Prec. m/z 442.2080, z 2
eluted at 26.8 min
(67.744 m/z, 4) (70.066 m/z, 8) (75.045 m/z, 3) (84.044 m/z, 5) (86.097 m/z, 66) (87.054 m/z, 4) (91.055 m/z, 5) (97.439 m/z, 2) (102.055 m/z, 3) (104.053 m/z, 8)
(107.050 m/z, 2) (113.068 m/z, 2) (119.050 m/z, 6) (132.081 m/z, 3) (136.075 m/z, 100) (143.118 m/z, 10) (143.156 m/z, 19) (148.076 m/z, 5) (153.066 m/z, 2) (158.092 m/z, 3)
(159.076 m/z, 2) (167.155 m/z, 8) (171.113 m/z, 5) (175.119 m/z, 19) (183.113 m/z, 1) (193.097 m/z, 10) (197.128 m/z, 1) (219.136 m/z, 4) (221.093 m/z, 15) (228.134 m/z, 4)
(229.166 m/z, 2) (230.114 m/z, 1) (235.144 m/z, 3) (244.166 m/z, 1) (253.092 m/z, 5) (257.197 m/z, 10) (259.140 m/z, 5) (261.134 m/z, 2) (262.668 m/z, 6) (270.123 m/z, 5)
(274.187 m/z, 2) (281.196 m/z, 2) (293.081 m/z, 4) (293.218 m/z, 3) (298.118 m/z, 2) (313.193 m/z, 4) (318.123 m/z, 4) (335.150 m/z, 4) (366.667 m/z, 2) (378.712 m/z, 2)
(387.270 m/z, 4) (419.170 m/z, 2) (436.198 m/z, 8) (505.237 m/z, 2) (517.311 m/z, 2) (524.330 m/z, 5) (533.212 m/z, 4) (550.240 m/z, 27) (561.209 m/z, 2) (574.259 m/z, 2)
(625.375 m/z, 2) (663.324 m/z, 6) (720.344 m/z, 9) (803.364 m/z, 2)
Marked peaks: 175.119 [y_1], 335.150 [y_2], 436.198 [y_3], 550.240 [y_4], 663.324 [y_5], 720.344 [y_6], 221.093 [b_2], 158.092 [y_1-NH3], 318.123 [y_2-NH3], 419.170 [y_3-NH3], 533.212 [y_4-NH3], 193.097 [a_2], 143.118 [GI-CO internal], 171.113 [GI internal], 228.134 [IN internal], 86.097 [imm L/I], 87.054 [imm N], 136.075 [imm Y]
Rank 1: YGINTC(cam)R
How sure: 99%
Mods: carbamidomethylation on C6 | Chemical formula: C36H58N12O12S | Theoretical neutral mass: 882.4018 Da | Mass error: -0.4 ppm | Explained intensity: 63% | Residues the ladder does not order: none

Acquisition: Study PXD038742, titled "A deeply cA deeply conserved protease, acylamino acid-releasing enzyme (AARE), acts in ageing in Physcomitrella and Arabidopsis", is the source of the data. Conditions of this sample: organism: Physcomitrella patens. The digest was prepared with trypsin. Instrument | Q Exactive.